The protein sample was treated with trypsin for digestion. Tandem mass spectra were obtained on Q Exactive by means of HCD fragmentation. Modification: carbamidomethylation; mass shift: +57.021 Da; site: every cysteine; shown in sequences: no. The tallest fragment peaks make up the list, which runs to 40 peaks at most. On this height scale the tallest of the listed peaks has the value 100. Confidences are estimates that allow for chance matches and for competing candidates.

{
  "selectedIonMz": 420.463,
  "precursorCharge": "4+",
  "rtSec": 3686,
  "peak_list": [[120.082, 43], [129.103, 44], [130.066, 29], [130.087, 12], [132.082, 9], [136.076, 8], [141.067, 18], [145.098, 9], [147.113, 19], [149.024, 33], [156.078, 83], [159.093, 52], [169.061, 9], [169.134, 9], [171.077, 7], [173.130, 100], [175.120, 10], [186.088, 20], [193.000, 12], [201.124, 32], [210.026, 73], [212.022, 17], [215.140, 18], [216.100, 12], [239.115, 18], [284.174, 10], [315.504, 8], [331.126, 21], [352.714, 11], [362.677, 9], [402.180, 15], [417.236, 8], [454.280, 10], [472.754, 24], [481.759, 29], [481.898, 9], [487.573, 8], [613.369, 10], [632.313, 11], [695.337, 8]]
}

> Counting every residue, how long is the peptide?
Residues: 14.

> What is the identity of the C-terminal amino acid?
The residue is histidine (H).

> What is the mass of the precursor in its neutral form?
Computed: 1677.823 Da. Method: (m/z − 1.00728) × 4.

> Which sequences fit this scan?
SLTNDWEEHLAVKH
Conf.: firm, 99%

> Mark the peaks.
y1 156.078, y2 284.174, y4 454.280, y6++ 352.714, y7++ 417.236, y8++ 481.759, y10++ 632.313, b2 201.124, y8-H2O++ 472.754, a2 173.130, internal LT 215.140, internal TN 216.100, internal TND 331.126, imm(W) 159.093

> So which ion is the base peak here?
The peak at m/z 173.130 is the ion a2, which here means the first 2 residues (SL), charge 1+, minus CO.

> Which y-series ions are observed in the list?
y1, y2, y4, y6, y7, y8 and y10.

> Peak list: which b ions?
b2.

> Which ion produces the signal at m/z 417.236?
m/z 417.236 is identified as y7++, representing the last 7 residues (EHLAVKH), charge 2+.